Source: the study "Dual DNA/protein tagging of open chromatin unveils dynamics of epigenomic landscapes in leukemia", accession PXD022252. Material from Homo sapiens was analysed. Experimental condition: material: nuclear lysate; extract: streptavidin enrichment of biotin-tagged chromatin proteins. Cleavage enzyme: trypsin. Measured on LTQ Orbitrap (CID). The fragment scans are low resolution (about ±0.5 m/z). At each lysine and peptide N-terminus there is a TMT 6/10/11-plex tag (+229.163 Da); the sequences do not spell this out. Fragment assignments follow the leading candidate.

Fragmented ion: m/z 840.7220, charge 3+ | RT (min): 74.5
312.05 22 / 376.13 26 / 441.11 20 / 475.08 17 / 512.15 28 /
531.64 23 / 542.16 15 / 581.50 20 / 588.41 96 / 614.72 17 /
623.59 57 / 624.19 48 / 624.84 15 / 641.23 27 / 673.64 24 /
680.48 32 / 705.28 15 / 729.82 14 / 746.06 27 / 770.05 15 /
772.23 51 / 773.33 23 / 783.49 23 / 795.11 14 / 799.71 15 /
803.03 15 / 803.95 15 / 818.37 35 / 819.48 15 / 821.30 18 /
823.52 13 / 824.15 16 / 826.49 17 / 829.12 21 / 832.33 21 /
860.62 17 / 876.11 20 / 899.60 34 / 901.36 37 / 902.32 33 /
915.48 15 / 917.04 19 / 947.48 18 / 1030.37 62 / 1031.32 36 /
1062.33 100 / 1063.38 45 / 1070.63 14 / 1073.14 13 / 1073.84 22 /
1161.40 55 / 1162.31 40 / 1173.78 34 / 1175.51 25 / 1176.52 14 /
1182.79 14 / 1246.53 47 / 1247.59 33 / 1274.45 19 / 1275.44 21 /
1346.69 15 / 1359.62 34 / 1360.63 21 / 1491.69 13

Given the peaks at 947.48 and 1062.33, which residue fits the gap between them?
That is a gap of 114.85, so it matches aspartate (D) (residue mass 115.03).

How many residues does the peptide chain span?
19 residues long.

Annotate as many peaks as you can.
312.05 [y2], 441.11 [y3], 512.15 [y4], 641.23 [y5], 772.23 [y6], 901.36 [y7], 1030.37 [y8], 1161.40 [y9], 581.50 [y9 2+], 1274.45 [y10], 673.64 [y11 2+], 729.82 [y12 2+], 542.16 [b3], 818.37 [b5], 947.48 [b6], 1062.33 [b7], 1175.51 [b8], 588.41 [b8 2+], 1246.53 [b9], 623.59 [b9 2+], 1359.62 [b10], 680.48 [b10 2+], 746.06 [b11 2+], 1173.78 [b18 2+], 614.72 [b9-H2O 2+], 773.33 [y6 13C], 819.48 [b5 13C], 1031.32 [y8 13C], 1063.38 [b7 13C], 1162.31 [y9 13C], 1176.52 [b8 13C], 1247.59 [b9 13C], 1360.63 [b10 13C]

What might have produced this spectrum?
#1 PSQFEEDLALMEEMEAEHR: confident, 99%

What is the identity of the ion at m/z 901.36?
The peak at m/z 901.36 belongs to y7, i.e. the last 7 residues (EMEAEHR), charge 1+.

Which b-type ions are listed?
b3, b5, b6, b7, b8, b9, b10, b11 and b18.